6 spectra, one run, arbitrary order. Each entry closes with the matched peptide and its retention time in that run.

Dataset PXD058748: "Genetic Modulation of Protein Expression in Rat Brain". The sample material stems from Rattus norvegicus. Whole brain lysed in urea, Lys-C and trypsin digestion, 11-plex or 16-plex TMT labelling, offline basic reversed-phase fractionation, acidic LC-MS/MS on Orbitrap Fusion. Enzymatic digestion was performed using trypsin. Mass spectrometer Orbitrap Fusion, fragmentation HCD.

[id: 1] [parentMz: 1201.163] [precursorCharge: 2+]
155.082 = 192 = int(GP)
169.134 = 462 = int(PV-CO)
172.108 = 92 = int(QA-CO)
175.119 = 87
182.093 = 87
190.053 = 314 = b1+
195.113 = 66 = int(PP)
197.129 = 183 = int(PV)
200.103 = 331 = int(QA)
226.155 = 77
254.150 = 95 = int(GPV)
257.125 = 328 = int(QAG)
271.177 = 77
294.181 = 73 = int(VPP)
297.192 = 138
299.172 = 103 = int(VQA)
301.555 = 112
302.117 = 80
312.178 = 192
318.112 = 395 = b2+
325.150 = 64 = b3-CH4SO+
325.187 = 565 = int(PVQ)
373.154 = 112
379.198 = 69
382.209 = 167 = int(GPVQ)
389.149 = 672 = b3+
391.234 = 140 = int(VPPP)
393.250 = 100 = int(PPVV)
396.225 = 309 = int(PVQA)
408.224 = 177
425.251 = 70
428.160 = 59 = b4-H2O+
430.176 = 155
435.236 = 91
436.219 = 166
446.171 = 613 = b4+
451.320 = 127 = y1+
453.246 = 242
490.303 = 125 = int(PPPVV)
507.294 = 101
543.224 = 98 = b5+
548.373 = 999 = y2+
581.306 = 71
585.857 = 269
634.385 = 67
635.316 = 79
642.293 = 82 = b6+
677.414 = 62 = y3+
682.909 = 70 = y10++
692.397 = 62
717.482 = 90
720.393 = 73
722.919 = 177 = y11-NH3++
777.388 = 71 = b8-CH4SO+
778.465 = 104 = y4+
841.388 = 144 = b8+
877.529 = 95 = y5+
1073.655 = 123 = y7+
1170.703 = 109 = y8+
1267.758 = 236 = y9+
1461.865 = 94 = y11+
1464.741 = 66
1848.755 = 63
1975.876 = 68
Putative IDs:
#1 [Acetyl]-M[Oxidation]QAGPVQAVPPPPPVVTEPK[TMTpro] (secure)
Retention time: 70.4 min

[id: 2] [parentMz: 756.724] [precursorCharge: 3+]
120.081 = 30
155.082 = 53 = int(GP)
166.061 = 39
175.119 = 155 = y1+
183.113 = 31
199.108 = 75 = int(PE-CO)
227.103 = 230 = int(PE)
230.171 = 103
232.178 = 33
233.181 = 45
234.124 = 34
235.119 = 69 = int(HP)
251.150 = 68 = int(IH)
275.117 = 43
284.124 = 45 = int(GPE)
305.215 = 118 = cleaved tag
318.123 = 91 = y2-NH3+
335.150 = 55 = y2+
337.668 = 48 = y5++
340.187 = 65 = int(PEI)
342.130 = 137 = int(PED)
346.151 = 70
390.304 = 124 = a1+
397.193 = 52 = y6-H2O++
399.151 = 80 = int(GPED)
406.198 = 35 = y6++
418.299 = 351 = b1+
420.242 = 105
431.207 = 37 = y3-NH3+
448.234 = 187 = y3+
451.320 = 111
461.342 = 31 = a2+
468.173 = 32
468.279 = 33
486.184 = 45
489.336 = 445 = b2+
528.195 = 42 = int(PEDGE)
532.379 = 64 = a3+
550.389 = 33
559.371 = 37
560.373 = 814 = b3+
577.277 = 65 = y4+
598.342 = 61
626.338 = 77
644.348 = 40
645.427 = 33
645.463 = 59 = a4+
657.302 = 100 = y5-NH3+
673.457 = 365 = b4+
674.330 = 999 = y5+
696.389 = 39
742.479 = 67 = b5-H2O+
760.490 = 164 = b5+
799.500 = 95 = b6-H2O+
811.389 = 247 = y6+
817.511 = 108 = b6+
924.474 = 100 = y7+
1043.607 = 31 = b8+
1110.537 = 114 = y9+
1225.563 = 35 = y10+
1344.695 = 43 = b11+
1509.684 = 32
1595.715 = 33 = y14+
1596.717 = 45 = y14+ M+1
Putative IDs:
#1 [TMTpro]-LAAISGPEDGEIHPEIC[Carbamidomethyl]R (secure)
Retention time: 47.8 min

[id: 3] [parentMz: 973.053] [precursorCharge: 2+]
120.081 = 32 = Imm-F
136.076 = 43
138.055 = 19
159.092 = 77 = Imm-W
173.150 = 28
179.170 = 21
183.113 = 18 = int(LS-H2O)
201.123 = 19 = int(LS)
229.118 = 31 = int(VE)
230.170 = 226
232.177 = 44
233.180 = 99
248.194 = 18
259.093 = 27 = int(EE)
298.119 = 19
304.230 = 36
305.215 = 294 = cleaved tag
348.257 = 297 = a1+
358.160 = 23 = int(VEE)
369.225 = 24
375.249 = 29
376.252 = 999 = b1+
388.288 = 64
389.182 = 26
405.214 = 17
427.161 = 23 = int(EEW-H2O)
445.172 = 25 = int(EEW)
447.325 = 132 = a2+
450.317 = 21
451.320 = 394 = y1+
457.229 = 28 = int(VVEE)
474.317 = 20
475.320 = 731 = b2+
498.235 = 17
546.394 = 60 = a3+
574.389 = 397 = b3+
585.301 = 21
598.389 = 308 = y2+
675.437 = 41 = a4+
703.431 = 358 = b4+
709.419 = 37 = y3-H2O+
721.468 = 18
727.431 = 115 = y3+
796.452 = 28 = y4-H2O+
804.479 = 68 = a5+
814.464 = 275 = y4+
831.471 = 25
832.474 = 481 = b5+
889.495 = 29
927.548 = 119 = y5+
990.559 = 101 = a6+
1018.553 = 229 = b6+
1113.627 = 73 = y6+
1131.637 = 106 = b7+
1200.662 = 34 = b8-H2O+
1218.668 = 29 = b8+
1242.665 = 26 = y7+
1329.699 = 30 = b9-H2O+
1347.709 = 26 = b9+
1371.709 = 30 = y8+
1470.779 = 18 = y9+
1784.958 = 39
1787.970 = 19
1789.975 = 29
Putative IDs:
#1 [TMTpro]-AVVEEWLSEFK[TMTpro] (secure)
Retention time: 84.9 min

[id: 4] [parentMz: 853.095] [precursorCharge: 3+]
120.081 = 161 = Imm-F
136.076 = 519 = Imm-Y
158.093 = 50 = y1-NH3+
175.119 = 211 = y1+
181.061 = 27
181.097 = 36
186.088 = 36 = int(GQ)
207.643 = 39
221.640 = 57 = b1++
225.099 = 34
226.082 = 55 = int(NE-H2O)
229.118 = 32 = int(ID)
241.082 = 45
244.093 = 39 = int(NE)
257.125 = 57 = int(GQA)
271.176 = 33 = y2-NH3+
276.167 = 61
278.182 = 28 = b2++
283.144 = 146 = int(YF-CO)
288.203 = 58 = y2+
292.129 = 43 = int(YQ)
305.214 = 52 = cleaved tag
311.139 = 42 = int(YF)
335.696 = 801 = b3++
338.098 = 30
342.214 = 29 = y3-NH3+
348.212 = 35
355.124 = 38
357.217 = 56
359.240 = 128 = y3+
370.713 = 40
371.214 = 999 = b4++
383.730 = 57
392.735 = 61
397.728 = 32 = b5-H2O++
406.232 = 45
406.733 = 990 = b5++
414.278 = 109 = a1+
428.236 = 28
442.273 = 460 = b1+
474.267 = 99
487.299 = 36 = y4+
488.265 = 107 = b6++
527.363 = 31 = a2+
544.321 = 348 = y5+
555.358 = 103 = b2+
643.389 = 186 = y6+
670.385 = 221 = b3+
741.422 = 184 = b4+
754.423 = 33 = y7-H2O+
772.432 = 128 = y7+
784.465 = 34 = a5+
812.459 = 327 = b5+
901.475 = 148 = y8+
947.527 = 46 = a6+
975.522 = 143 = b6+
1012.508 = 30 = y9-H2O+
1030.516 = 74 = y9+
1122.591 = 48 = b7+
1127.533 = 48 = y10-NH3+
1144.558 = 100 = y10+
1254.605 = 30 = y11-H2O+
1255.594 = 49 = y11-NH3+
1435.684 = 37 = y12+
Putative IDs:
#1 [TMTpro]-HIDAAYFYQNEEEVGQALR (secure)
Retention time: 59.3 min

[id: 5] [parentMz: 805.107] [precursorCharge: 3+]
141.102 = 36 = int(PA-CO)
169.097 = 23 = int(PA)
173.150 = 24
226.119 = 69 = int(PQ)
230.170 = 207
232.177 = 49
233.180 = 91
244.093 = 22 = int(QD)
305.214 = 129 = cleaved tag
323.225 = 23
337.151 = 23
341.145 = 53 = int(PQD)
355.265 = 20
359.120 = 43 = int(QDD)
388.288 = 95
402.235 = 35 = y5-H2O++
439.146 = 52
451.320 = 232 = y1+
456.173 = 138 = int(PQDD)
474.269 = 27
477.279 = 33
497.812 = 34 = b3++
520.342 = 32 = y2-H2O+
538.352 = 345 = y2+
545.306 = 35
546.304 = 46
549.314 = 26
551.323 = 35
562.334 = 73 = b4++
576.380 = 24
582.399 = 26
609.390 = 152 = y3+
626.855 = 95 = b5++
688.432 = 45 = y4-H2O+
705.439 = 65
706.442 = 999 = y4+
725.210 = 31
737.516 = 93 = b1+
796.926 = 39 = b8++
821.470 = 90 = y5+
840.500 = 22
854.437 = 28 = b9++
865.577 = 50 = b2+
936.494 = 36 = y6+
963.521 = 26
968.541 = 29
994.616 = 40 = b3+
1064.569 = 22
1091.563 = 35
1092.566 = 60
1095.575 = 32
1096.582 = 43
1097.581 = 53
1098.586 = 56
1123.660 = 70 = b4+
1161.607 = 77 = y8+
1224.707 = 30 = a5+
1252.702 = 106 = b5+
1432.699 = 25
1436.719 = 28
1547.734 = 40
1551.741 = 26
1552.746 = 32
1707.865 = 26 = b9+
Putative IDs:
#1 [TMTpro]-K[TMTpro]QEEEPQDDPASK[TMTpro] (secure)
Retention time: 14.2 min

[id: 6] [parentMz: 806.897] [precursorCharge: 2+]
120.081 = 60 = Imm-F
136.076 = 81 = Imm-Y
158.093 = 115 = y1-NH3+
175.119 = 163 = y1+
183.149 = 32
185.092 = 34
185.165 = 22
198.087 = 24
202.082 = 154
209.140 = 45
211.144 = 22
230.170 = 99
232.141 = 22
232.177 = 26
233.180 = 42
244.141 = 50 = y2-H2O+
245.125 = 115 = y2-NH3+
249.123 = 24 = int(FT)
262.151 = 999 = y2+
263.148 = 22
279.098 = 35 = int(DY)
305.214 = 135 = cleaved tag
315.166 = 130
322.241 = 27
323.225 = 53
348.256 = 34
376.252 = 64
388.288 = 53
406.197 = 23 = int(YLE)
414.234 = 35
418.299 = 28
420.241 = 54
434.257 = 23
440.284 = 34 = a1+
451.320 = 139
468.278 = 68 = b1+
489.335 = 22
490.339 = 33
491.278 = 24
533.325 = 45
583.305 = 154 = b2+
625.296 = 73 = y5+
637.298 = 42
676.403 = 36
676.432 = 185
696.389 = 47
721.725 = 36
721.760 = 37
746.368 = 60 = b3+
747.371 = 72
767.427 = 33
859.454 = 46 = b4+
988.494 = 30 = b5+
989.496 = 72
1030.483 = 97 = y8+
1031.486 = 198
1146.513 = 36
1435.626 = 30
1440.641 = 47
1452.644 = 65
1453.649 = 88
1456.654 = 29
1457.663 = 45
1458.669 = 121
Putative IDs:
#1 [TMTpro]-YDYLEFTDSR (secure)
Retention time: 51.3 min